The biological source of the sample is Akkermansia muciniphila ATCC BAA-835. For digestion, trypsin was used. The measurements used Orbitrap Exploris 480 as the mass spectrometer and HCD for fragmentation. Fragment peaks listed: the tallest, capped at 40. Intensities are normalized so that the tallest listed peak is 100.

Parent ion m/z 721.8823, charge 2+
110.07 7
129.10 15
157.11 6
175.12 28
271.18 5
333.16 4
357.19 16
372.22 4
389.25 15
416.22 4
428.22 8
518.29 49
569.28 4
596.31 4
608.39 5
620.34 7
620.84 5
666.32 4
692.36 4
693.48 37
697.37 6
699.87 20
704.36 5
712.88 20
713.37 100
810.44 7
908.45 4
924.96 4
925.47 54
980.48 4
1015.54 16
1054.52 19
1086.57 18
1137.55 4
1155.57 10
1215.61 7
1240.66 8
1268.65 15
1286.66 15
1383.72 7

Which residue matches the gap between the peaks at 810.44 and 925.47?
The spacing comes out at 115.03. That corresponds to aspartate (D), residue mass 115.03.

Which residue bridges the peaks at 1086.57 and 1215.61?
Taking the difference yields 129.04, in agreement with glutamate (E), residue mass 129.04.

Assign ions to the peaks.
- 157.11: y1-H2O
- 175.12: y1
- 271.18: y2-NH3
- 357.19: b3
- 372.22: y3-NH3
- 389.25: y3
- 428.22: b4
- 518.29: y4
- 569.28: b11-H2O^2
- 596.31: b6
- 697.37: b7
- 712.88: p-H2O^2
- 713.37: p-NH3^2
- 810.44: b8
- 908.45: b9-NH3
- 925.47: b9
- 1015.54: y9
- 1054.52: b10
- 1086.57: y10
- 1137.55: b11-H2O
- 1155.57: b11
- 1215.61: y11
- 1268.65: b12
- 1286.66: y12

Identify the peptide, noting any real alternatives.
RAEAPATLDETLR [0.99]

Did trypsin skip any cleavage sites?
1, on the C-terminal side of R1.

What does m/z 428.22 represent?
What appears at m/z 428.22 is b4, namely the first 4 residues (RAEA), charge 1+.

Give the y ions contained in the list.
y1, y3, y4, y9, y10, y11 and y12.

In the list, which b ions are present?
b3, b4, b6, b7, b8, b9, b10, b11 and b12.